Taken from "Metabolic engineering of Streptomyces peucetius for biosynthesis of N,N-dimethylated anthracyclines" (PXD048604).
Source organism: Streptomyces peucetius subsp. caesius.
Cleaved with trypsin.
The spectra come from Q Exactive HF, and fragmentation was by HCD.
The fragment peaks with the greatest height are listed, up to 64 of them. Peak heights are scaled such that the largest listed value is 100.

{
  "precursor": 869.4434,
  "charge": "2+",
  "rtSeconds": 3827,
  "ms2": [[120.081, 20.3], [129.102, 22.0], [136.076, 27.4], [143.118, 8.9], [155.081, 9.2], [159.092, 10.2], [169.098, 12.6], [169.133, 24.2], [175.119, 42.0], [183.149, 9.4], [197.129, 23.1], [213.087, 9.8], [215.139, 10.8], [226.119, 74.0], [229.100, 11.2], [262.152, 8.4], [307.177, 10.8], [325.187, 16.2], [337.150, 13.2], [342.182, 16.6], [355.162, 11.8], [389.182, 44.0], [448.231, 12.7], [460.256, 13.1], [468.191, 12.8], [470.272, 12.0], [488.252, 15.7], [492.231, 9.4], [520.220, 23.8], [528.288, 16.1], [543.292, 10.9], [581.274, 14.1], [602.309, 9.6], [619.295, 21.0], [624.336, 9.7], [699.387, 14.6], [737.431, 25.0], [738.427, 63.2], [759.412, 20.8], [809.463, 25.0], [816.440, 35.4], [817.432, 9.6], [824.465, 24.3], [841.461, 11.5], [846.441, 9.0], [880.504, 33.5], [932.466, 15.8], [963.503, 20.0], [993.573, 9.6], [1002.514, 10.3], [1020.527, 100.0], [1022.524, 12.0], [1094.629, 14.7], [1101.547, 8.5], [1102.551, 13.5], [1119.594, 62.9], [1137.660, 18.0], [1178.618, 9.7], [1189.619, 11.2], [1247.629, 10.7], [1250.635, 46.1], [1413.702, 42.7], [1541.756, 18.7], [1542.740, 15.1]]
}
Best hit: VPQYMVGFGPTLWSR [very high]
Elemental formula: C82H120N20O20S | Explained intensity: 57% | Bond coverage: 11 of 14 | Protein match: Site-2 protease family protein (OGH68_26915, A0ABY6ICJ6) | Location: 39-53 | Observed mass: 1736.872 Da | Residues whose order the peaks leave open: V1-P2, P10-L12
Ions assigned: 175.119: y1 | 262.152: y2 | 448.231: y3 | 759.412: y6 | 816.440: y7 | 963.503: y8 | 1020.527: y9 | 1119.594: y10 | 1250.635: y11 | 1413.702: y12 | 1541.756: y13 | 197.129: b2 | 325.187: b3 | 488.252: b4 | 619.295: b5 | 1002.514: y9-H2O | 307.177: b3-H2O | 169.133: a2 | 460.256: a4 | 155.081: int GP | 215.139: int TL | 226.119: int PQ | 389.182: int PQY | 520.220: int PQYM | 120.081: imm. F | 136.076: imm. Y | 159.092: imm. W